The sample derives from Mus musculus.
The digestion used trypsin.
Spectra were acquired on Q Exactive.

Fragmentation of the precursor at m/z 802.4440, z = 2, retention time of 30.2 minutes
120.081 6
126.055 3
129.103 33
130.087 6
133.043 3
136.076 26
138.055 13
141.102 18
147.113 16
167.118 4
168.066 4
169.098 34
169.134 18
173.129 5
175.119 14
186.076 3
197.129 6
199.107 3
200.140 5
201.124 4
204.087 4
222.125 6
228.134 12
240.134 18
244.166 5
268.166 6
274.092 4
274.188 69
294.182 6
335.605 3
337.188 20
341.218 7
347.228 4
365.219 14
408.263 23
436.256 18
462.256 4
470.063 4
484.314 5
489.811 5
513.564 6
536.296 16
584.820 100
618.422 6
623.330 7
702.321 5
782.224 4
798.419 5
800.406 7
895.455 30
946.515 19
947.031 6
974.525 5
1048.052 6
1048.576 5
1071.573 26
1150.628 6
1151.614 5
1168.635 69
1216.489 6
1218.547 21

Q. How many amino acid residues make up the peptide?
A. Residues: 16.

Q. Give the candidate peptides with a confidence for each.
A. APAPVPPGTVTQVDVR
Reliability: very high, 99%

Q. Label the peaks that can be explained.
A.
| m/z | ion |
|---|---|
| 175.12 | y1 |
| 274.19 | y2 |
| 974.53 | y9 |
| 1071.57 | y10 |
| 536.30 | y10++ |
| 1168.64 | y11 |
| 584.82 | y11++ |
| 169.10 | b2 |
| 240.13 | b3 |
| 337.19 | b4 |
| 436.26 | b5 |
| 1150.63 | y11-H2O |
| 1151.61 | y11-NH3 |
| 222.13 | b3-H2O |
| 141.10 | a2 |
| 408.26 | a5 |
| 169.13 | internal PV-CO |
| 173.13 | internal TV-CO |
| 197.13 | internal PV |
| 200.14 | internal QV-CO |
| 201.12 | internal TV |
| 228.13 | internal QV |
| 268.17 | internal APV |
| 294.18 | internal PVP |
| 365.22 | internal PAPV |

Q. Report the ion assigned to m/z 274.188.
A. m/z 274.188 is y2: the last 2 residues (VR), charge 1+.